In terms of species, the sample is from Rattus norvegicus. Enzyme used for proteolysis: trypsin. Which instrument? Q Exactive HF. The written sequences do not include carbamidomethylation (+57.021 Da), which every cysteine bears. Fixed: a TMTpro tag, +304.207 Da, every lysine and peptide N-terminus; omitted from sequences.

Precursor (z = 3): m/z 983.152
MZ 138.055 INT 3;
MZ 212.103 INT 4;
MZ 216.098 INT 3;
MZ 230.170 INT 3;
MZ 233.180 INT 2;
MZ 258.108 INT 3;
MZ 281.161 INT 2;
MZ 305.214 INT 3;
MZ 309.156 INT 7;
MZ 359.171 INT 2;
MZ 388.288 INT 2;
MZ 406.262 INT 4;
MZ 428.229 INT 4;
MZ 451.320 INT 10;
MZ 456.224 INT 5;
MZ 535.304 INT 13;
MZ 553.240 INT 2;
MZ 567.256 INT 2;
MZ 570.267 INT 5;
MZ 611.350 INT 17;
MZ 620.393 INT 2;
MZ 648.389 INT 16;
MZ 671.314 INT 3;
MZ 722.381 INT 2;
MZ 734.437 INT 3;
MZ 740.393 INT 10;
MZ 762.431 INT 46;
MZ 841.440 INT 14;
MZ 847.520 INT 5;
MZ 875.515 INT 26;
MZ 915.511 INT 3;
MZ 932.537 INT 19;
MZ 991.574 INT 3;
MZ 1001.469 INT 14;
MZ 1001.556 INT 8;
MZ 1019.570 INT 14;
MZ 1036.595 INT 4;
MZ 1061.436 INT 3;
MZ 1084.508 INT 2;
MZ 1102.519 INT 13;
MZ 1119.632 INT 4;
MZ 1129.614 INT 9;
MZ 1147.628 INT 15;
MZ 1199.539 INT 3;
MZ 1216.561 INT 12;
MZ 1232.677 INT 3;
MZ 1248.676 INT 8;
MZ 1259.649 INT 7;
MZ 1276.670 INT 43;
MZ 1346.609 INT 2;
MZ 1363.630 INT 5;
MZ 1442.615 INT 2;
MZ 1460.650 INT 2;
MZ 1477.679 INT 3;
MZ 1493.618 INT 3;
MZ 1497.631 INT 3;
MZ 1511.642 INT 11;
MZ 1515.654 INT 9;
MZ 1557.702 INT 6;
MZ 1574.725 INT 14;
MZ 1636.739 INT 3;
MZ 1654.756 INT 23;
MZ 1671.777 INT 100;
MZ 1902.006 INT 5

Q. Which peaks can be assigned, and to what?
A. 212.103 int. PN, 216.098 int. SQ, 258.108 int. QE, 305.214 cleaved tag, 309.156 int. PPN, 359.171 int. PNF, 406.262 b(1), 451.320 y(1), 456.224 int. PPNF, 535.304 b(2), 570.267 int. PPNFN, 611.350 y(2), 620.393 a(3), 648.389 b(3), 671.314 int. PPNFNT, 722.381 y(3)-H2O, 734.437 a(4), 740.393 y(3), 762.431 b(4), 841.440 y(4), 847.520 a(5), 875.515 b(5), 915.511 b(6)-NH3, 932.537 b(6), 991.574 a(7), 1001.469 y(5), 1001.556 b(7)-H2O, 1019.570 b(7), 1084.508 y(6)-H2O, 1102.519 y(6), 1119.632 a(8), 1129.614 b(8)-H2O, 1147.628 b(8), 1199.539 y(7)-NH3, 1216.561 y(7), 1248.676 a(9), 1259.649 b(9)-NH3, 1276.670 b(9), 1346.609 y(8)-NH3, 1363.630 y(8), 1460.650 y(9)-NH3, 1477.679 y(9), 1557.702 y(10)-NH3, 1574.725 y(10), 1654.756 y(11)-NH3, 1671.777 y(11)

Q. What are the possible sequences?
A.
1. TELNLGSQEPPNFNTCTECK (confidence 99%)

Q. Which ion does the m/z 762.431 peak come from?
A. m/z 762.431 is labelled b(4), which refers to the first 4 residues (TELN), charge 1+.

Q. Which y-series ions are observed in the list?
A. y1, y2, y3, y4, y5, y6, y7, y8, y9, y10 and y11.